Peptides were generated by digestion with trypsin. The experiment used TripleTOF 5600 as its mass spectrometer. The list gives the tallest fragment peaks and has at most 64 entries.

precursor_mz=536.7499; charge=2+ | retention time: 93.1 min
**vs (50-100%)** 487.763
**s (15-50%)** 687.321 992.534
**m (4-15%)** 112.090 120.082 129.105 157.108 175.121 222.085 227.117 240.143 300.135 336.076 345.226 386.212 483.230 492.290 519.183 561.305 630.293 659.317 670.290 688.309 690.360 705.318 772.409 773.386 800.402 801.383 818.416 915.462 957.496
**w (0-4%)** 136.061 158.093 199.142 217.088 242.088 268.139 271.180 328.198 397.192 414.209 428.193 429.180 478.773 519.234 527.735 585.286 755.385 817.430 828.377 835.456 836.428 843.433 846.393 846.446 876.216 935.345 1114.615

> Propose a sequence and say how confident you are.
{"RQES[Phospho]FGLR": 0.99}

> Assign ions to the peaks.
175.12 -> y1+ +R, 345.23 -> y3+ +GL, 492.29 -> y4+ +F, 414.21 -> b3+ +RQE, 157.11 -> y1-H2O+, 158.09 -> y1-NH3+, 271.18 -> y2-NH3+, 328.20 -> y3-NH3+, 561.31 -> y5-H3PO4+, 690.36 -> y6-H3PO4+, 818.42 -> y7-H3PO4+, 268.14 -> b2-NH3+, 483.23 -> b4-H3PO4+, 630.29 -> b5-H3PO4+, 687.32 -> b6-H3PO4+, 800.40 -> b7-H3PO4+, 386.21 -> a3+, 487.76 -> parent-H3PO4++, 527.74 -> parent-H2O++, 120.08 -> imm F

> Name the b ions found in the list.
b3.